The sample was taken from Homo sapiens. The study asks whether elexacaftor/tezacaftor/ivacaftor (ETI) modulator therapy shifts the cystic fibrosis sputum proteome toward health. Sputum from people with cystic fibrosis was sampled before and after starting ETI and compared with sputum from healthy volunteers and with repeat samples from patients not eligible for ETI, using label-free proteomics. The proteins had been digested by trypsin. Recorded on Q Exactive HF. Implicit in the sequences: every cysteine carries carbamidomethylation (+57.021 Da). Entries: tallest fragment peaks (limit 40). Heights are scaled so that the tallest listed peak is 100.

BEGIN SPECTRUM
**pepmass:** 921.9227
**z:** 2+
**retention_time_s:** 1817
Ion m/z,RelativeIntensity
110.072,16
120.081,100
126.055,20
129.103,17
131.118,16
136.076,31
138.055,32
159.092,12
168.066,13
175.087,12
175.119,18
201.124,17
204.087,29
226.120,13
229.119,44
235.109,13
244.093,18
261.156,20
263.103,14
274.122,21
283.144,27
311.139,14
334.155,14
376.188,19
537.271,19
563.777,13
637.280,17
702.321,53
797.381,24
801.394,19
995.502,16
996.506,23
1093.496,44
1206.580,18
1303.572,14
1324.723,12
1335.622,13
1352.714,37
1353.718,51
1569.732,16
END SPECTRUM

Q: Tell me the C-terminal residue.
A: Arginine, symbol R.

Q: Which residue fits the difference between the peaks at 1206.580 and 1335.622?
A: Delta = 129.042; match: glutamate (E) (residue mass 129.043).

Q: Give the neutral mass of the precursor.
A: 1841.831 Da, obtained as 2 × (m/z − 1.00728).

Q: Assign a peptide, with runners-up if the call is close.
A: LCSFEIYEVPWEDR
Confidence in the match: very high, 99%
Other contenders: none found

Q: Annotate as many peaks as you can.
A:
m/z 175.119: y(1)
m/z 702.321: y(5)
m/z 801.394: y(6)
m/z 1093.496: y(8)
m/z 1206.580: y(9)
m/z 1335.622: y(10)
m/z 1569.732: y(12)
m/z 274.122: b(2)
m/z 120.081: immonium F
m/z 136.076: immonium Y
m/z 159.092: immonium W

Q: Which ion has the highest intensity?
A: m/z 120.081, ion immonium F, the immonium ion of phenylalanine.

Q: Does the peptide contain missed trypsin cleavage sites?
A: No, none.

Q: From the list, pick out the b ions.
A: b2.